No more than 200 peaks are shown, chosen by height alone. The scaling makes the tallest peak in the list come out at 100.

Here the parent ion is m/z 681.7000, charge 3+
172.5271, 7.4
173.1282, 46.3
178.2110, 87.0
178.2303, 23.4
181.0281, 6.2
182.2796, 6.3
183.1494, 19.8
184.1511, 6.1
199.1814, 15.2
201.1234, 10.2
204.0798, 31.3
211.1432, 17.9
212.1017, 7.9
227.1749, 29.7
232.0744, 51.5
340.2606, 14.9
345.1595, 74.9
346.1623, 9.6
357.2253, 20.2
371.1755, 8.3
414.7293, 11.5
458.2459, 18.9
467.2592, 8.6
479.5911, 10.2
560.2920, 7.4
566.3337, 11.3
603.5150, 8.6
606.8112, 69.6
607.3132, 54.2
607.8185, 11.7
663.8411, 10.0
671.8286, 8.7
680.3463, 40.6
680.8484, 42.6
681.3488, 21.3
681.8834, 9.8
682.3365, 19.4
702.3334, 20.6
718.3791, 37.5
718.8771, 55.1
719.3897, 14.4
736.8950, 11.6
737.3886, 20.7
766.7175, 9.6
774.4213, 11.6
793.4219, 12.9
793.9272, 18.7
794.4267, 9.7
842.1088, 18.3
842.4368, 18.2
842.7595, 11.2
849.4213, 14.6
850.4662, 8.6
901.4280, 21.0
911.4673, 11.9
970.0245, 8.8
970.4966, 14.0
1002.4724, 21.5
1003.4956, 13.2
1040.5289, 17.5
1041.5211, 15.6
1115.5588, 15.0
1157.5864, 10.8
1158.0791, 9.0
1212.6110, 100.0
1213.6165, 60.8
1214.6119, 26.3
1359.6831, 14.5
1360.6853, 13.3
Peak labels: y_5 702.33, y_7 +AQ 901.43, y_8 +T 1002.47, y_9 +L 1115.56, y_10 +P 1212.61, y_10^2+ 606.81, y_11 +F 1359.68, y_12^2+ +L 736.90, y_13^2+ +L 793.42, b_2 +C[+57.0215]A 232.07, b_3 +L 345.16, b_4 +L 458.25, y_11-NH3^2+ 671.83, a_2 204.08, int PL-CO 183.15, int LL-CO 199.18, int PL 211.14, int LL 227.17, int LLL 340.26, int PL-CO iso1 184.15, b_3 iso1 346.16, y_10^2+ iso1 607.31, y_10^2+ iso2 607.82, y_13^2+ iso1 793.93, y_13^2+ iso2 794.43, y_10 iso1 1213.62, y_10 iso2 1214.61, y_11 iso1 1360.69
Ranked matches: {"C[+57.0215]ALLLLFPLTAQHENFR": "very strong, 99%"}
Monoisotopic mass: 2042.0772 Da | Share of listed intensity explained: 51% | Bond coverage: 10 of 16 | Organism: Homo sapiens

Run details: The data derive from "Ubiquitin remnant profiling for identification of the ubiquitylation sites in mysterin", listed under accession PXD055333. The analysed material came from Homo sapiens. Enzymatic digestion was performed using trypsin. Peptides were fragmented with HCD and the spectra were recorded on Orbitrap Fusion Lumos.